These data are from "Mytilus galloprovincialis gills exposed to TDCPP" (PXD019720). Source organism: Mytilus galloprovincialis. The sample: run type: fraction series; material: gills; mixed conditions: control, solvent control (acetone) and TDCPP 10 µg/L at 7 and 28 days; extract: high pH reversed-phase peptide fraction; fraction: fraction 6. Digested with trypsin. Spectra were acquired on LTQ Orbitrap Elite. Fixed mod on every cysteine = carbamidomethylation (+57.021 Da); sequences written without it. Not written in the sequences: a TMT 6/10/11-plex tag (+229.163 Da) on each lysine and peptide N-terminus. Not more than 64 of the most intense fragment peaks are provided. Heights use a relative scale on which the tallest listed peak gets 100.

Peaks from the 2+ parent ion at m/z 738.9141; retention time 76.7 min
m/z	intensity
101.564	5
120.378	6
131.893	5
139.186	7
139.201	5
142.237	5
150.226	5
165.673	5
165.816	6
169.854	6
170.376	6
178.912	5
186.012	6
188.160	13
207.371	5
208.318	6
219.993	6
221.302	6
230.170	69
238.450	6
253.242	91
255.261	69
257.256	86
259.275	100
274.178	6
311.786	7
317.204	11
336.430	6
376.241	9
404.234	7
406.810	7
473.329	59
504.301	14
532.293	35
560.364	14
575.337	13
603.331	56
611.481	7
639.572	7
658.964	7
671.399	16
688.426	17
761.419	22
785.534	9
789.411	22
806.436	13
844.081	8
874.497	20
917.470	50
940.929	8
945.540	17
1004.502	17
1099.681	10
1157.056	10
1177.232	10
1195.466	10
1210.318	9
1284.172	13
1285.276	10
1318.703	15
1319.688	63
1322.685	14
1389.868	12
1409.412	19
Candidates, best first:
- SSQAWQSPK: 0.99
Mods: only the fixed ones
Molecular formula: C60[13C]8H107N15[15N]2O19
Protein: Malate dehydrogenase (MGAL_10B042068, A0A8B6C2Y2)
Residues: 22-30
Organism: Mytilus galloprovincialis
Measured neutral mass: 1475.814 Da
Order not shown by the fragments: P8-K9
Annotation: 473.329 [y2], 560.364 [y3], 688.426 [y4], 874.497 [y5], 945.540 [y6], 317.204 [b1], 404.234 [b2], 532.293 [b3], 603.331 [b4], 789.411 [b5], 917.470 [b6], 1004.502 [b7], 671.399 [y4-17], 376.241 [a2], 504.301 [a3], 575.337 [a4], 761.419 [a5], 230.170 [intact tag]